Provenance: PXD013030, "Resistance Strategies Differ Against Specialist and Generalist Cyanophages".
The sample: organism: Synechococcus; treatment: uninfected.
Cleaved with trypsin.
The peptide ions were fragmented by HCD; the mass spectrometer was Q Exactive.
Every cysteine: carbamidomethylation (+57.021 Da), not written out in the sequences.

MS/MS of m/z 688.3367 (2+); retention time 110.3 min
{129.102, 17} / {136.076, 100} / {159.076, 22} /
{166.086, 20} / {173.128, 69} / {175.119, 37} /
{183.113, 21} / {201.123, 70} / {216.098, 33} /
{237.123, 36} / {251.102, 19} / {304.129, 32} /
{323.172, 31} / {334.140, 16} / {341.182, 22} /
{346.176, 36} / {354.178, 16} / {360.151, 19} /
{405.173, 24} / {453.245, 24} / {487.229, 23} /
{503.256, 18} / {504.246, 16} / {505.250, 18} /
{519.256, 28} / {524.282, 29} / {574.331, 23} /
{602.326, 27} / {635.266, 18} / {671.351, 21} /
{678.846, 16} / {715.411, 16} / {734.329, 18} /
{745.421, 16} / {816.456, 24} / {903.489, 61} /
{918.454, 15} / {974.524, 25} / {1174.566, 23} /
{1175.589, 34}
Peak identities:
175.119	y1
216.098	b2
635.266	y5
734.329	y6
918.454	y8
Top hit: SQLEALVN(+0.98)DTER [50%]